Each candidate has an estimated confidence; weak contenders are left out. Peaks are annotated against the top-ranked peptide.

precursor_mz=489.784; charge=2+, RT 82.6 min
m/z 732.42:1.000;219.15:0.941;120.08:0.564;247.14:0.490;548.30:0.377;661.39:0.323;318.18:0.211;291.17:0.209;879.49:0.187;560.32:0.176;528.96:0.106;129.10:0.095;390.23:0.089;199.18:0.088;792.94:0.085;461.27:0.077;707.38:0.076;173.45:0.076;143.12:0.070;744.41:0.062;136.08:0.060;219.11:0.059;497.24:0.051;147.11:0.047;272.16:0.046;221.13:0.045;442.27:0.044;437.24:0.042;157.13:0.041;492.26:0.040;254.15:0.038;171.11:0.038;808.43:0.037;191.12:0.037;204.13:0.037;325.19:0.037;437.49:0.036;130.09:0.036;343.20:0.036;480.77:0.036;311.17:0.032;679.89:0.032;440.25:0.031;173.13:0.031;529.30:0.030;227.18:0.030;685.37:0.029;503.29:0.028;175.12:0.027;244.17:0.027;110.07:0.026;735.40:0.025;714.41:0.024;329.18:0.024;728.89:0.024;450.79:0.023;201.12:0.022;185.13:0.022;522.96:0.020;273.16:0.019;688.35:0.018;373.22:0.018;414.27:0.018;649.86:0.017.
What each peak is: y1 (147.11), y2 (204.13), y3 (291.17), y4 (390.23), y5 (461.27), y6 (548.30), y7 (661.39), y8 (732.42), y9 (879.49), y9(2+) (440.25), b2 (247.14), b3 (318.18), y1-H2O (129.10), y1-NH3 (130.09), y3-H2O (273.16), y8-H2O (714.41), a2 (219.15), AL-CO internal (157.13), LS-CO internal (173.13), AL internal (185.13), FA-CO internal (191.12), LS internal (201.12), FA internal (219.11), ALSA internal (343.20), Imm-F (120.08)
Sequence: VFALSAVSGK, probability 99%
Modified residues: none | Backbone bonds with an ion: 9 of 9 | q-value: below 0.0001 | Protein match: GTPase Obg (obg, C0D9L1) | Location: 311-320 | Taxon: [Clostridium] asparagiforme | Observed mass: 977.553 Da
Likely interfering peptide: GLTFGGSLAR, 2+, precursor 489.77. Ions: b2 (171.11), y1 (175.12), b3 (272.16), y5 (503.29), y6 (560.32), y7 (707.38), y8 (808.43)

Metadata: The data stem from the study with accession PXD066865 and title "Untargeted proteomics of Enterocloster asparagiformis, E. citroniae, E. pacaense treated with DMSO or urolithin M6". The enzyme used for digestion was trypsin. Instrument of acquisition: Orbitrap Fusion.